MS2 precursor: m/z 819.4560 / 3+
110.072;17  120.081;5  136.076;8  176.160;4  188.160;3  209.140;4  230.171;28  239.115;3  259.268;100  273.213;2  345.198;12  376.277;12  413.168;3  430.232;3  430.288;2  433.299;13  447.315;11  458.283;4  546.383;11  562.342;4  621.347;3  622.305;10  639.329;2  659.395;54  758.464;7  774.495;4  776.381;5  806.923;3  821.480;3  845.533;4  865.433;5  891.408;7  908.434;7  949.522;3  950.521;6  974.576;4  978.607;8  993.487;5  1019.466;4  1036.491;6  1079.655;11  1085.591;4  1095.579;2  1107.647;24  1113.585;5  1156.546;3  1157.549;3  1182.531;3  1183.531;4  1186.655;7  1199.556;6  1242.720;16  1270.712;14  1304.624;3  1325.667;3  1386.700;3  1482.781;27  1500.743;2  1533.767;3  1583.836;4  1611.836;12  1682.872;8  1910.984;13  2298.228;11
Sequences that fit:
1) [+229.1629]-DLYK[+229.1629]EYPDEAIDVAK[+229.1629] (prob. 0.99)
PTMs: a TMT 6/10/11-plex tag on the N-terminus, a TMT 6/10/11-plex tag on K4 and a TMT 6/10/11-plex tag on K15; Theoretical neutral mass: 2455.3455 Da; Intensity explained: 43%; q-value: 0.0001; Protein: General stress protein 14 (ywrO, P80871); Taxon: Bacillus subtilis; Precursor neutral mass: 2455.346 Da; Order not fixed by the main ion series: P7-D8, I11-D12
Explained peaks:
110.072;17(none)  120.081;5(none)  136.076;8(Imm-Y)  176.160;4(none)  188.160;3(none)  209.140;4(none)  230.171;28(intact tag)  239.115;3(none)  259.268;100(none)  273.213;2(none)  345.198;12(b1)  376.277;12(y1)  413.168;3(int(PDEA))  430.232;3(none)  430.288;2(a2)  433.299;13(none)  447.315;11(y2)  458.283;4(b2)  546.383;11(y3)  562.342;4(none)  621.347;3(b3)  622.305;10(none)  639.329;2(none)  659.395;54(none)  758.464;7(none)  774.495;4(y5)  776.381;5(none)  806.923;3(none)  821.480;3(none)  845.533;4(y6)  865.433;5(none)  891.408;7(none)  908.434;7(none)  949.522;3(none)  950.521;6(none)  974.576;4(y7)  978.607;8(b4)  993.487;5(none)  1019.466;4(none)  1036.491;6(none)  1079.655;11(a5)  1085.591;4(none)  1095.579;2(none)  1107.647;24(b5)  1113.585;5(none)  1156.546;3(none)  1157.549;3(none)  1182.531;3(none)  1183.531;4(none)  1186.655;7(y9)  1199.556;6(none)  1242.720;16(a6)  1270.712;14(b6)  1304.624;3(none)  1325.667;3(none)  1386.700;3(none)  1482.781;27(b8)  1500.743;2(none)  1533.767;3(none)  1583.836;4(a9)  1611.836;12(b9)  1682.872;8(b10)  1910.984;13(b12)  2298.228;11(none)

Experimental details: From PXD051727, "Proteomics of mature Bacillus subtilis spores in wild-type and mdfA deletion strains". The sample material stems from Bacillus subtilis PY79. Sample conditions: strain: PY79; material: mature spores; extract: high pH reversed-phase peptide fraction; fraction: 3. Protein digestion was performed with trypsin. Instrument for these spectra: Orbitrap Fusion.